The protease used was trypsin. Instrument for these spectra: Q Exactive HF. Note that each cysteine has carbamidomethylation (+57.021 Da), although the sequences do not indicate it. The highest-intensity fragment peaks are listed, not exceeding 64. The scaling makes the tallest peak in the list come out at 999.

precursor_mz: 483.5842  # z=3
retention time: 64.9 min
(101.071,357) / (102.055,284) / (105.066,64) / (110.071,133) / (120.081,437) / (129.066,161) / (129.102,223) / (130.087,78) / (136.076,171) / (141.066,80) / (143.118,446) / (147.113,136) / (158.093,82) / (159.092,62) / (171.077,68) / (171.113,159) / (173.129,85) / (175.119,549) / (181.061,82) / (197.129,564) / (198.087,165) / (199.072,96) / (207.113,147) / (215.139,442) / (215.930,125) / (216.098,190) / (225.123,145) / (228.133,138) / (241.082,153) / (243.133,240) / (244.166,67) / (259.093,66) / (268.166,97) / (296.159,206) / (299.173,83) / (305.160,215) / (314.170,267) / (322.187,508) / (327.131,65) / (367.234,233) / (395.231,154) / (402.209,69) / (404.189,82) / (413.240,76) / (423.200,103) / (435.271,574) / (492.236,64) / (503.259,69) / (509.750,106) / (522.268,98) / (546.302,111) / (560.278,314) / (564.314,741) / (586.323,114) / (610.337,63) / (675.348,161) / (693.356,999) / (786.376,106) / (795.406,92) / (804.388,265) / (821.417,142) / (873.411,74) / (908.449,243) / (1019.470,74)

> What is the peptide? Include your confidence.
ELAVQSQEELFR (99%)

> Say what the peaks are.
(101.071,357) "immonium Q" / (102.055,284) "a1" / (105.066,64) "n/a" / (110.071,133) "n/a" / (120.081,437) "immonium F" / (129.066,161) "n/a" / (129.102,223) "n/a" / (130.087,78) "n/a" / (136.076,171) "n/a" / (141.066,80) "n/a" / (143.118,446) "int(AV-CO)" / (147.113,136) "n/a" / (158.093,82) "y1-NH3" / (159.092,62) "n/a" / (171.077,68) "n/a" / (171.113,159) "int(AV)" / (173.129,85) "n/a" / (175.119,549) "y1" / (181.061,82) "n/a" / (197.129,564) "n/a" / (198.087,165) "int(QS-H2O)" / (199.072,96) "n/a" / (207.113,147) "n/a" / (215.139,442) "a2" / (215.930,125) "n/a" / (216.098,190) "int(QS)" / (225.123,145) "b2-H2O" / (228.133,138) "int(VQ)" / (241.082,153) "int(EE-H2O)" / (243.133,240) "b2" / (244.166,67) "n/a" / (259.093,66) "int(EE)" / (268.166,97) "n/a" / (296.159,206) "b3-H2O" / (299.173,83) "int(AVQ)" / (305.160,215) "y2-NH3" / (314.170,267) "b3" / (322.187,508) "y2" / (327.131,65) "n/a" / (367.234,233) "n/a" / (395.231,154) "b4-H2O" / (402.209,69) "y6-H2O++" / (404.189,82) "n/a" / (413.240,76) "b4" / (423.200,103) "n/a" / (435.271,574) "y3" / (492.236,64) "n/a" / (503.259,69) "n/a" / (509.750,106) "y8-H2O++" / (522.268,98) "n/a" / (546.302,111) "y4-H2O" / (560.278,314) "n/a" / (564.314,741) "y4" / (586.323,114) "n/a" / (610.337,63) "n/a" / (675.348,161) "y5-H2O" / (693.356,999) "y5" / (786.376,106) "n/a" / (795.406,92) "n/a" / (804.388,265) "y6-NH3" / (821.417,142) "y6" / (873.411,74) "n/a" / (908.449,243) "y7" / (1019.470,74) "y8-NH3"

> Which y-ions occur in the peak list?
y1, y2, y3, y4, y5, y6 and y7.